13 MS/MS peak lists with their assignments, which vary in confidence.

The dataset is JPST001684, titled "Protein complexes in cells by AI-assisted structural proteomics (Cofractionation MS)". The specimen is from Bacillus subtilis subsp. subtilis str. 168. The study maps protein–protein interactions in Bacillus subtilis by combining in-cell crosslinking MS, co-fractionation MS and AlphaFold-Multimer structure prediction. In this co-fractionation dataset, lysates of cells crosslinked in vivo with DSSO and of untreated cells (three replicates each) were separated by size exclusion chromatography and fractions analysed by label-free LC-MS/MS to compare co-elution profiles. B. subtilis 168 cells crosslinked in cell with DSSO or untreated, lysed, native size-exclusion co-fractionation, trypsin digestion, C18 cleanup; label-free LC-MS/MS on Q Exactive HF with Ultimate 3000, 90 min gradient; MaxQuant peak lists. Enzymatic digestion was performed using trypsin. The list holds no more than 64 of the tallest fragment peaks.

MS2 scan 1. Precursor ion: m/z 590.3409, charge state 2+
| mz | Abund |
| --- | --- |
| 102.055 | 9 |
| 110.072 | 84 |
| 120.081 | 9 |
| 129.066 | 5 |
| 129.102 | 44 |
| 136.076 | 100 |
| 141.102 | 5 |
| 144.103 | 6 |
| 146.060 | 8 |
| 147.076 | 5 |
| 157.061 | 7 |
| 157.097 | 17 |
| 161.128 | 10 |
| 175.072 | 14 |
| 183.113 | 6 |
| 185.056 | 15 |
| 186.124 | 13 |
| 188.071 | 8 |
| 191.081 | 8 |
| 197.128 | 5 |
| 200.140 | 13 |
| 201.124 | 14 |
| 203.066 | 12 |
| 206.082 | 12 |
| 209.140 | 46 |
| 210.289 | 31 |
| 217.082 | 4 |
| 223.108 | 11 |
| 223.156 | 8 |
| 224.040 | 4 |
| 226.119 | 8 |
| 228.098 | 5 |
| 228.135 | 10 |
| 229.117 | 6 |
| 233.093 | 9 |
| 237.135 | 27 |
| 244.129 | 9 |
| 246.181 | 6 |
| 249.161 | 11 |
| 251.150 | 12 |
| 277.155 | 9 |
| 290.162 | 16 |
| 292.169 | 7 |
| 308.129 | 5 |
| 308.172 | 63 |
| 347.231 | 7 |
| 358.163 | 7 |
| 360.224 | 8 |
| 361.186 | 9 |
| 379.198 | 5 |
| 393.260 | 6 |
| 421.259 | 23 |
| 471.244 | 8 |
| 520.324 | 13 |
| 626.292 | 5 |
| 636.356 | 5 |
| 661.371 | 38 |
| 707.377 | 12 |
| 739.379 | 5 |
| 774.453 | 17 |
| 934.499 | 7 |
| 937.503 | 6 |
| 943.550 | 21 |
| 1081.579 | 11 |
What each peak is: nothing assigned
Plausible peptides: no reliable match
Precursor neutral mass: 1178.667 Da

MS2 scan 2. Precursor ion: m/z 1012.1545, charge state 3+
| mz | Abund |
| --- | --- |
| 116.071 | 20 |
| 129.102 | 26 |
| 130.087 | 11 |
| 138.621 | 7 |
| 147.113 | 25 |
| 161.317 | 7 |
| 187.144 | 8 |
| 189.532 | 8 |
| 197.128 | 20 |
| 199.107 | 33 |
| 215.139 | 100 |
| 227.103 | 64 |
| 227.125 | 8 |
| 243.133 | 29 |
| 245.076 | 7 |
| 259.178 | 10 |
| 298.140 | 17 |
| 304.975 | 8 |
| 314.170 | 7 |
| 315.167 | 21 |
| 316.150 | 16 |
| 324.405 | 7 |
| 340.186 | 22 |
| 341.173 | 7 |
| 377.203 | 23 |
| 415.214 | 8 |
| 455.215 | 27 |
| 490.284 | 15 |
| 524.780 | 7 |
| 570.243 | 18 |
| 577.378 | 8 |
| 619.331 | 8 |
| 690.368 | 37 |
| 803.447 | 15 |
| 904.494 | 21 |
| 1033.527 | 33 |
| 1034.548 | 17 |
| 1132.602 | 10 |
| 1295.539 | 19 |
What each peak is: nothing assigned
Plausible peptides: no reliable match
Precursor neutral mass: 3033.442 Da

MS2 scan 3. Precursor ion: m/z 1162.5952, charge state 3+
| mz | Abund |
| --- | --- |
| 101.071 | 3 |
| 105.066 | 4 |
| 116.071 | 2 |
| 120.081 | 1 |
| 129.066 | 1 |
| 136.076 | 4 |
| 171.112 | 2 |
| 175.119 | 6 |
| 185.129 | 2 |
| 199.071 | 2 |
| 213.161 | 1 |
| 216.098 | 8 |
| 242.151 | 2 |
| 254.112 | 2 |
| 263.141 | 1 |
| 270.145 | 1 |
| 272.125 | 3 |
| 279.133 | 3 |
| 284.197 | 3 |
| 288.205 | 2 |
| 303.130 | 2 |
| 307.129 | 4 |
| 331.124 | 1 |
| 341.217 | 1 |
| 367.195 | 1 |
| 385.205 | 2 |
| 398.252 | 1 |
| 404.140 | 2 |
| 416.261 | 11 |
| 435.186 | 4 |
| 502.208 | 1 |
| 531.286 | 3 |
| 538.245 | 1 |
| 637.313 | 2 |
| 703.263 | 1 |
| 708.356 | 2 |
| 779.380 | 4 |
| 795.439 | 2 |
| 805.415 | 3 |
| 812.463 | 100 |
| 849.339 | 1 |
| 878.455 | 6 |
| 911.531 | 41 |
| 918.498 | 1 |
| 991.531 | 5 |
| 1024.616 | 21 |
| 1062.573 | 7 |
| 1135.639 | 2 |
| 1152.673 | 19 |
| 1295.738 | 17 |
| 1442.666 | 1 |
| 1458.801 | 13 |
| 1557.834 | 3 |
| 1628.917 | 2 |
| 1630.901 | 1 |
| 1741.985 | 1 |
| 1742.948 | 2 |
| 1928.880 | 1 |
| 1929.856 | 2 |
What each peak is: [(175.119, "y1"), (288.205, "y2"), (416.261, "y3"), (531.286, "y4"), (812.463, "y7"), (911.531, "y8"), (1024.616, "y9"), (1152.673, "y10"), (1295.738, "y11"), (1458.801, "y12"), (1628.917, "y14"), (1741.985, "y15"), (216.098, "b2"), (303.130, "b3"), (398.252, "y3-H2O"), (795.439, "y7-NH3"), (1135.639, "y10-NH3"), (199.071, "b2-NH3"), (849.339, "b8-H2O"), (171.112, "int. VA"), (185.129, "int. LA"), (213.161, "int. VL"), (242.151, "int. QL"), (254.112, "int. E[Methyl]Q-H2O"), (263.141, "int. VY"), (270.145, "int. PTA"), (272.125, "int. E[Methyl]Q"), (279.133, "int. YE[Methyl]-CO"), (284.197, "int. AVL"), (307.129, "int. YE[Methyl]"), (331.124, "int. NDT"), (341.217, "int. QLV"), (367.195, "int. E[Methyl]QL-H2O"), (385.205, "int. E[Methyl]QL"), (404.140, "int. SSND"), (435.186, "int. YE[Methyl]Q"), (538.245, "int. PTAMH"), (637.313, "int. PTAMHV"), (101.071, "immonium Q"), (120.081, "immonium F"), (136.076, "immonium Y")]
Plausible peptides:
1. SQSSNDTFPTAMHVAAVLAVYE[Methyl]QLVPALDQLR (tentative, 40%)
Precursor neutral mass: 3484.764 Da

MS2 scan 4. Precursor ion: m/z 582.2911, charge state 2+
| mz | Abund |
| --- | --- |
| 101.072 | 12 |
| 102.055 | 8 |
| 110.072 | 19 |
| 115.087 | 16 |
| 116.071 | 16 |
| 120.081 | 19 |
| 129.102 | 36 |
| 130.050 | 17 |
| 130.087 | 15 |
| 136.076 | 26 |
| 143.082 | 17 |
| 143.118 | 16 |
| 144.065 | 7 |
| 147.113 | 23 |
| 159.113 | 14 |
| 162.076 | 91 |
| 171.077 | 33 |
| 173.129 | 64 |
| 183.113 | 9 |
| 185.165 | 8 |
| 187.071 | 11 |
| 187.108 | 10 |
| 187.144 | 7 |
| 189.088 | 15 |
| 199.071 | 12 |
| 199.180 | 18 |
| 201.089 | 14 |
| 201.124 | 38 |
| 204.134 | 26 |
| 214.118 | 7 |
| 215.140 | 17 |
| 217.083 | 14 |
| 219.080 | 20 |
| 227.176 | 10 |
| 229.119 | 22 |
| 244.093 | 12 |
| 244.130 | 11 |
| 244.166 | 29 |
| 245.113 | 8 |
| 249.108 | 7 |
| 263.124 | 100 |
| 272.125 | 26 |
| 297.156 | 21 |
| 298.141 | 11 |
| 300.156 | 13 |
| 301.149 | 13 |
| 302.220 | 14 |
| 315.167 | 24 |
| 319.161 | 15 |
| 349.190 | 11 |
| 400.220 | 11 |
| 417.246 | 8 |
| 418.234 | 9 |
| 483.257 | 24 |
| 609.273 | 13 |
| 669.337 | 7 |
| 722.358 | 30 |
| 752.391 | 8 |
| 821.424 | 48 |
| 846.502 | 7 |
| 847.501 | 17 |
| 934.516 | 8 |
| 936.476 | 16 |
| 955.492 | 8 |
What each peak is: [(147.113, "y1"), (349.190, "y3"), (609.273, "y5"), (722.358, "y6"), (821.424, "y7"), (187.071, "b2"), (244.093, "b3"), (129.102, "y1-H2O"), (130.087, "y1-NH3"), (102.055, "immonium E")]
Plausible peptides:
1. AN[Deamidated]GVVLMEAMK (fairly confident, 85%)
Modifications: deamidation on N2 | Chemical formula: C49H86N12O16S2 | Mass error: -4.3 ppm | Intensity explained: 17% | Source protein: scyllo-inositol 2-dehydrogenase (NADP(+)) IolU (iolU, O05265) | Precursor neutral mass: 1162.568 Da

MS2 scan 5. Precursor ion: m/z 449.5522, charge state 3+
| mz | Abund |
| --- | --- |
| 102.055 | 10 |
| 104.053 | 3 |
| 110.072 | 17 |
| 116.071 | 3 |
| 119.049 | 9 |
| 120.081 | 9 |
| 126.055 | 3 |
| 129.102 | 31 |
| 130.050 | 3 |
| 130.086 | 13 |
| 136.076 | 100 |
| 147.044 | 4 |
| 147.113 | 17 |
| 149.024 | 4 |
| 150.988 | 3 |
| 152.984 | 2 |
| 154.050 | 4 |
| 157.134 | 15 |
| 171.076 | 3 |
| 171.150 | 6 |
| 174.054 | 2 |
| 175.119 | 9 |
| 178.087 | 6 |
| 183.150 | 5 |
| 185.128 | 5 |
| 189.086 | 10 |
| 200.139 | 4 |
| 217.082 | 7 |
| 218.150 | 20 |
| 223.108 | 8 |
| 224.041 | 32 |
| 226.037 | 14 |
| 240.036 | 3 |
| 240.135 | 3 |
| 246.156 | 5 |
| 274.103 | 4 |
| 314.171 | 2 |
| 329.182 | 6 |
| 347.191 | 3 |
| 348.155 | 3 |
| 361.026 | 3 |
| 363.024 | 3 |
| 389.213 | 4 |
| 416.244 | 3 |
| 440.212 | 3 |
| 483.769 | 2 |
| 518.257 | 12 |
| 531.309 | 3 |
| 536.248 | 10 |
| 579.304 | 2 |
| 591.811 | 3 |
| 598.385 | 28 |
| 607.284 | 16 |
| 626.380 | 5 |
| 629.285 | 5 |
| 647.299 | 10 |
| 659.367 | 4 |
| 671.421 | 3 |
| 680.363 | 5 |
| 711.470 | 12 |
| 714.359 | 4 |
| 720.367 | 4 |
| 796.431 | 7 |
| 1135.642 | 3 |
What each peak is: [(175.119, "y1"), (246.156, "y2"), (389.213, "y3"), (518.257, "y4"), (647.299, "y5"), (329.182, "b3"), (629.285, "y5-H2O"), (536.248, "y9-H2O++"), (240.135, "b2-H2O"), (440.212, "b4-H2O"), (102.055, "a1")]
Plausible peptides:
1. EKAEEIEEE[Methyl]AR (tentative, 40%)
Precursor neutral mass: 1345.635 Da

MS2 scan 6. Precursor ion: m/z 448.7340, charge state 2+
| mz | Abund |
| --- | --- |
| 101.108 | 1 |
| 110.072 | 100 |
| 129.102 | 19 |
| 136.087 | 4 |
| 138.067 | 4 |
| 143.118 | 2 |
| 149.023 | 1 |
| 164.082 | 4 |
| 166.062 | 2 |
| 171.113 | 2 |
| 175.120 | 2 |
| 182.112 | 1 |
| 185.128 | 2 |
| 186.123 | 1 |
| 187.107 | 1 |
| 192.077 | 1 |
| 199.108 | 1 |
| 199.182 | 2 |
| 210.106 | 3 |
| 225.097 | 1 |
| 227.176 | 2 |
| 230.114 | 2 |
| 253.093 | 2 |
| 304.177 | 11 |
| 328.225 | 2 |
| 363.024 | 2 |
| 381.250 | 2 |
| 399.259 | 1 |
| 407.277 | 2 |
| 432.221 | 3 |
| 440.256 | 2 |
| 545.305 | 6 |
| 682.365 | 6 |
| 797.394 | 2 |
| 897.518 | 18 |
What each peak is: [(175.120, "y1"), (432.221, "y3"), (545.305, "y4"), (682.365, "y5"), (797.394, "y6"), (187.107, "a2"), (225.097, "int. DH-CO"), (253.093, "int. DH"), (110.072, "immonium H")]
Plausible peptides:
1. VDHLNE[Methyl]R (leaning, 75%)
Precursor neutral mass: 895.453 Da

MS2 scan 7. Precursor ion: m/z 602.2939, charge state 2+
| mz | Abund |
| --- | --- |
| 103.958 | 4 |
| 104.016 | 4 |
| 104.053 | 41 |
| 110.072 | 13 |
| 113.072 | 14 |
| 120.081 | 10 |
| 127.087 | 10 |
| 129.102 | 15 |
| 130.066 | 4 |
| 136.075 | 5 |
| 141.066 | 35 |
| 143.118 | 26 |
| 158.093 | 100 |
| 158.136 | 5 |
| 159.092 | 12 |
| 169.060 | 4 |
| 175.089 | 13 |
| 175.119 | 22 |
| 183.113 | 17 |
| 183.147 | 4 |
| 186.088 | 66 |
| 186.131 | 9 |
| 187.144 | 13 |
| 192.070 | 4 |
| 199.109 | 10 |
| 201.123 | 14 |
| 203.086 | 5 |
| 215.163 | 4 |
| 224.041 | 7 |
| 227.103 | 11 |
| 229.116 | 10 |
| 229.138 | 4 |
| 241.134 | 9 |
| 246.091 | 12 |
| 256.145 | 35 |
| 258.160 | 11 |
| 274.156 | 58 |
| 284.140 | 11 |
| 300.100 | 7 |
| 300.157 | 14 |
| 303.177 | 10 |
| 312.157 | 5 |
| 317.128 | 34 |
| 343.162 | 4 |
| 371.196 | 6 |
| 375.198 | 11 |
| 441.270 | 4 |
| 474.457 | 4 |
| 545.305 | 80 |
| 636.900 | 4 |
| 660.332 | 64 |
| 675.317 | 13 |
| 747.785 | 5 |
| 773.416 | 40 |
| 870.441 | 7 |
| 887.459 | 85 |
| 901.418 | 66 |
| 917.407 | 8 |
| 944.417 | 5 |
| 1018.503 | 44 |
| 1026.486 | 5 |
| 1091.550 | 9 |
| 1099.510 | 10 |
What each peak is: [(175.119, "y1"), (375.198, "y3"), (545.305, "y5"), (660.332, "y6"), (773.416, "y7"), (887.459, "y8"), (1018.503, "y9"), (186.088, "b2"), (317.128, "b3"), (870.441, "y8-NH3"), (169.060, "b2-NH3"), (300.100, "b3-NH3"), (158.093, "a2"), (175.089, "int. AM-CO"), (203.086, "int. AM"), (246.091, "int. MN"), (343.162, "int. NID"), (371.196, "int. GLGE[Methyl]"), (104.053, "immonium M")]
Plausible peptides:
1. NAMNIDGLGE[Methyl]R (fairly confident, 85%)
Modifications: methylation on E10 | Chemical formula: C48H82N16O18S | Mass error: +1.6 ppm | Intensity explained: 54% | Source protein: DNA ligase (ligA, O31498) | Precursor neutral mass: 1202.573 Da

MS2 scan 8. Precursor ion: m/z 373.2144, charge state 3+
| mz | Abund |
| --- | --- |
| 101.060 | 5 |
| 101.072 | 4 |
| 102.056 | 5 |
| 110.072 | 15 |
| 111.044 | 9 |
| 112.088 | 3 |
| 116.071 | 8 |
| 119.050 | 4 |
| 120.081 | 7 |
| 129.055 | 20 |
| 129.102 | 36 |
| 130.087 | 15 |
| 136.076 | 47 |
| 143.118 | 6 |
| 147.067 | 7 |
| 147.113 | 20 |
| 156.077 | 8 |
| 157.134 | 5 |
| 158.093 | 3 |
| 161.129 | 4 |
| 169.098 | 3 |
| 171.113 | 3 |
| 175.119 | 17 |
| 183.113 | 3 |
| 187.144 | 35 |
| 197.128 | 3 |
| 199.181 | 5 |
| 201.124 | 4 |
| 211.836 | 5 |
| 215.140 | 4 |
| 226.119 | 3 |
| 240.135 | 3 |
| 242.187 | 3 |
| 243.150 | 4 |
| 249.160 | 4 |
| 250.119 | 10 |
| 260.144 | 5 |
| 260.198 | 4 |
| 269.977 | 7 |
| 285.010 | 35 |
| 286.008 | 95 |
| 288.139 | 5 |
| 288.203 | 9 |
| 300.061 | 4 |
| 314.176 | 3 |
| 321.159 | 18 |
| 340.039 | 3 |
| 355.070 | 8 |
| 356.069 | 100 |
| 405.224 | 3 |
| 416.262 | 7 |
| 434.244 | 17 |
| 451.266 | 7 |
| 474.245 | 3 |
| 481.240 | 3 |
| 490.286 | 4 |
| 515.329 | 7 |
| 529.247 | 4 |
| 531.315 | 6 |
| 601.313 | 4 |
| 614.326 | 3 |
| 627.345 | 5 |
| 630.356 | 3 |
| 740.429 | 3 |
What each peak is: [(147.113, "y1"), (321.159, "y2"), (434.244, "y3"), (242.187, "b2"), (129.102, "y1-H2O"), (130.087, "y1-NH3"), (102.056, "immonium E")]
Plausible peptides:
1. LKE[+14.0157]EGLLC[+71.0371]K (doubtful, 20%)
2. LKEE[+14.0157]GLLC[+71.0371]K (doubtful, 20%)
Precursor neutral mass: 1116.621 Da

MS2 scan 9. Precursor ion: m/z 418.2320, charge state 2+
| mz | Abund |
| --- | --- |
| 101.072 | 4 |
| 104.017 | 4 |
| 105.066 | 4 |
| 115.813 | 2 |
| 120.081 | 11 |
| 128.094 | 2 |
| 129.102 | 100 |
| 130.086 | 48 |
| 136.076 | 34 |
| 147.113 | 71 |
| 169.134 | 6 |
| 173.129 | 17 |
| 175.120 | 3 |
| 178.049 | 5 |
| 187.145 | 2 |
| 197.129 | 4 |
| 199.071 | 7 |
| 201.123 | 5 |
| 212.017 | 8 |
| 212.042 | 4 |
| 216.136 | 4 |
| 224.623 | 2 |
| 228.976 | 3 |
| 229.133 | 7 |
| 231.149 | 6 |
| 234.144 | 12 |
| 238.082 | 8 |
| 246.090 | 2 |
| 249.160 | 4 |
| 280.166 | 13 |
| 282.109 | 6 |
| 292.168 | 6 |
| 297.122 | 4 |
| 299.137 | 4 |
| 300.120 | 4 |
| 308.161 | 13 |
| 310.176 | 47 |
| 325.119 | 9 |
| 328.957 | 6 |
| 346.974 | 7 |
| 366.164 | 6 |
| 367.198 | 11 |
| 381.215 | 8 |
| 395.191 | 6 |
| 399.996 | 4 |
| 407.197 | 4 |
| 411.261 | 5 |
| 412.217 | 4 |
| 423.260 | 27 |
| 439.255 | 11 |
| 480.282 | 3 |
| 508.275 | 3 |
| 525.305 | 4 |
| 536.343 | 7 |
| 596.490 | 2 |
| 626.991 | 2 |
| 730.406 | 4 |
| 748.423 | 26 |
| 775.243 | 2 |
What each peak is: [(147.113, "y1"), (310.176, "y2"), (423.260, "y3"), (536.343, "y4"), (748.423, "y6"), (199.071, "b2"), (300.120, "b3"), (129.102, "y1-H2O"), (130.086, "y1-NH3"), (292.168, "y2-H2O"), (730.406, "y6-H2O"), (282.109, "b3-H2O"), (395.191, "b4-H2O"), (508.275, "b5-H2O"), (439.255, "int. Q[Ammonia-loss]TIL"), (136.076, "immonium Y")]
Plausible peptides:
1. SQ[Ammonia-loss]TILYK (leaning, 75%)
Precursor neutral mass: 834.449 Da

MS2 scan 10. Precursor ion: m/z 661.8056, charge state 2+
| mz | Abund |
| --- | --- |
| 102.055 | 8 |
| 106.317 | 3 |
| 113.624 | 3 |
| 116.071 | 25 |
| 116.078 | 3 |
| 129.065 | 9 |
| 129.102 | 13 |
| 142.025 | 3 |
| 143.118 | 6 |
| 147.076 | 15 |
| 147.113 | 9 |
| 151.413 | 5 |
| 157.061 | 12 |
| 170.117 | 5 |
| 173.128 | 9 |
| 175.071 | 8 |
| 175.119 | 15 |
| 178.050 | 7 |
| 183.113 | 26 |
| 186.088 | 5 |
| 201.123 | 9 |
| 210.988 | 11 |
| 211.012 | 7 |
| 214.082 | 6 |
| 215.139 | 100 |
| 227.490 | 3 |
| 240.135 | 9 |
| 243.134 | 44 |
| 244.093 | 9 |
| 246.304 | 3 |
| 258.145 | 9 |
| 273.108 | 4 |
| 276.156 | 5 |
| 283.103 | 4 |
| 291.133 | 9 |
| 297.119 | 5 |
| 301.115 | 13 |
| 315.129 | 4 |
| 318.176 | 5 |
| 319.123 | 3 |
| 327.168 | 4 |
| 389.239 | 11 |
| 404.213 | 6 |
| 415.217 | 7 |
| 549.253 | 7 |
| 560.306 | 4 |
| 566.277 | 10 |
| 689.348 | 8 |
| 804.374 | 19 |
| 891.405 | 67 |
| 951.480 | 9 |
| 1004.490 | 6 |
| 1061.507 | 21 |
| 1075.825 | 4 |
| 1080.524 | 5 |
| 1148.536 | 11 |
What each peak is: [(175.119, "y1"), (318.176, "y2"), (560.306, "y4"), (689.348, "y5"), (804.374, "y6"), (891.405, "y7"), (1004.490, "y8"), (1061.507, "y9"), (1148.536, "y10"), (175.071, "b2"), (319.123, "b4"), (157.061, "b2-H2O"), (244.093, "b3-H2O"), (301.115, "b4-H2O"), (147.076, "a2"), (240.135, "int. SGL-H2O"), (258.145, "int. SGL"), (102.055, "immonium E")]
Plausible peptides:
1. SSSGLSDEEIE[Methyl]R (fairly confident, 85%)
2. SSSGLSDEE[Methyl]IER (doubtful, 5%)
Modifications: methylation on E11 | Chemical formula: C52H87N15O25 | Mass error: -2.3 ppm | Intensity explained: 37% | Source protein: Chaperone protein DnaK (dnaK, P17820) | Precursor neutral mass: 1321.597 Da

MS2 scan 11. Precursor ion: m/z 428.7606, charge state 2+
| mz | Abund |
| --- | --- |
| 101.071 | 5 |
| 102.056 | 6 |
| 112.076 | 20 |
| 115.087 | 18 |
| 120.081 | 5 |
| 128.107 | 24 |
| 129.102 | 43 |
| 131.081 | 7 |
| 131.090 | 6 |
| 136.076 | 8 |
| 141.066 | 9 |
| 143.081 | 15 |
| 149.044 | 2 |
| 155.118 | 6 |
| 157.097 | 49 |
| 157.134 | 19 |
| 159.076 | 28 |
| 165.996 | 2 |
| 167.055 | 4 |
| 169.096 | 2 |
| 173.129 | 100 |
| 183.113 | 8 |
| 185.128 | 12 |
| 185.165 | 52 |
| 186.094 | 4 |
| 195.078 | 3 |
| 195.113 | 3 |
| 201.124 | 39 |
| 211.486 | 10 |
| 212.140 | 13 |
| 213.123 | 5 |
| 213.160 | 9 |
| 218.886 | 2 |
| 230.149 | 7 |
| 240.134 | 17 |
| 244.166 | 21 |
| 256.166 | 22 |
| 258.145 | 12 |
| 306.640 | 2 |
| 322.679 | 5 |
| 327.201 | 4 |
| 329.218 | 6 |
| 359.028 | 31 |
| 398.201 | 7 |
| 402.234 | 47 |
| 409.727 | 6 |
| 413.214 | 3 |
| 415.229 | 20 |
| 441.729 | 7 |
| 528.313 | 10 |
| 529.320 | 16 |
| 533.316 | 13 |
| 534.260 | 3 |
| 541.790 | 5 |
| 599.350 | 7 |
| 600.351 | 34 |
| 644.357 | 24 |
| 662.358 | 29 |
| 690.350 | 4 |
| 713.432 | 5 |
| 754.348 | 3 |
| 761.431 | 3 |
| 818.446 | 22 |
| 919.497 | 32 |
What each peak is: [(244.166, "y2"), (415.229, "y4"), (528.313, "y5"), (599.350, "y6"), (143.081, "b2"), (256.166, "b3"), (327.201, "b4"), (129.102, "y1-H2O"), (398.201, "y4-NH3"), (115.087, "a2"), (529.320, "y5 M+1"), (600.351, "y6 M+1")]
Plausible peptides:
1. AALAIGNPK selected as M+2 (leaning, 75%)
Precursor neutral mass: 855.507 Da (M+2 peak)

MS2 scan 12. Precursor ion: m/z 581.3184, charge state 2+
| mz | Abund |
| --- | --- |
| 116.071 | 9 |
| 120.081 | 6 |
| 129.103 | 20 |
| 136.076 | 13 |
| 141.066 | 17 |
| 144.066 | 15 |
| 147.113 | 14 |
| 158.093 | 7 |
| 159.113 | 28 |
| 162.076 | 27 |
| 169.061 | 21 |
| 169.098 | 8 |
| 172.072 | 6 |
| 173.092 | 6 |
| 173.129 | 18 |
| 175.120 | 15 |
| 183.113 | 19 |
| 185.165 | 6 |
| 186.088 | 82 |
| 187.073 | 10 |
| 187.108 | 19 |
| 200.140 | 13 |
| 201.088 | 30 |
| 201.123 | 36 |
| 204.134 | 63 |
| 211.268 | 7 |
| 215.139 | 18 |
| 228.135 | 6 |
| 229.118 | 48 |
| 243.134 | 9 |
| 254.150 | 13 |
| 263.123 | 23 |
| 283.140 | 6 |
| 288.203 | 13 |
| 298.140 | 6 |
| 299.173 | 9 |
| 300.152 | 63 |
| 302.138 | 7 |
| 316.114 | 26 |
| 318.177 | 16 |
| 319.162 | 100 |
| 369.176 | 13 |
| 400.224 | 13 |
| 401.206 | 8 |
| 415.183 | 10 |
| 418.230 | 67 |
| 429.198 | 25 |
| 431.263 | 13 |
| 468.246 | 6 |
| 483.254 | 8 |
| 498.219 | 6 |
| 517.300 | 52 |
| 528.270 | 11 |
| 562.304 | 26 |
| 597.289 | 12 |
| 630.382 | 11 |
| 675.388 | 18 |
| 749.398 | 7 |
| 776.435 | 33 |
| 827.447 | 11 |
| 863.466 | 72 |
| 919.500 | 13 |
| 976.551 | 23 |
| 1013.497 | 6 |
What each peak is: [(175.120, "y1"), (318.177, "y2"), (431.263, "y3"), (562.304, "y4"), (675.388, "y5"), (776.435, "y6"), (863.466, "y7"), (976.551, "y8"), (186.088, "b2"), (299.173, "b3"), (169.061, "b2-NH3"), (369.176, "b4-NH3"), (158.093, "a2")]
Plausible peptides:
1. ANLSTLMIE[Methyl]R (fairly confident, 90%)
Modifications: methylation on E9 | Chemical formula: C49H88N14O16S | Mass error: -0.1 ppm | Intensity explained: 26% | Source protein: Thioredoxin reductase (trxB, P80880) | Precursor neutral mass: 1160.622 Da

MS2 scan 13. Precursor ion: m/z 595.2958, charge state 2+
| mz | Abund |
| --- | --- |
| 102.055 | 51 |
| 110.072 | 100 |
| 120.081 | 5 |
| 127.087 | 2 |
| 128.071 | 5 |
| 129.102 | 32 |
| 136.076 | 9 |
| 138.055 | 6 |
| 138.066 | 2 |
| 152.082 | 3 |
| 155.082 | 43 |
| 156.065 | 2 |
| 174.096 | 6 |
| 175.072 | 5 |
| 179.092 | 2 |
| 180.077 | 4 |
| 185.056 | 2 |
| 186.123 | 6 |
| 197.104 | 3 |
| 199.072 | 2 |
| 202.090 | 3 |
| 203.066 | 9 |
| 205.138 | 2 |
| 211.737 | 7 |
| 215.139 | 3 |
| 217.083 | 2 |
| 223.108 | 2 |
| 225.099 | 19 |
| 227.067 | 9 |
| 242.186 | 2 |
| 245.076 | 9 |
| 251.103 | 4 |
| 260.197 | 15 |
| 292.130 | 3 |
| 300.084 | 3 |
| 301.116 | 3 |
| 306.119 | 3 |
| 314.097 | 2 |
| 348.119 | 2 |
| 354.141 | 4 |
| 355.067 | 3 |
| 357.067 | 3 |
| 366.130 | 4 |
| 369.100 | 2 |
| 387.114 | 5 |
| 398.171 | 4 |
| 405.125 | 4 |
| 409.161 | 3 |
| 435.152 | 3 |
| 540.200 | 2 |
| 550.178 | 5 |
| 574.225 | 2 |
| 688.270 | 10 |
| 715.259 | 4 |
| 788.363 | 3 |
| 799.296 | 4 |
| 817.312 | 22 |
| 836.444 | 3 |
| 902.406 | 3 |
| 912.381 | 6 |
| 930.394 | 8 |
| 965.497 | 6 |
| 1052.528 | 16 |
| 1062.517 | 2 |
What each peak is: nothing assigned
Plausible peptides: no peptide assigned
Precursor neutral mass: 1188.577 Da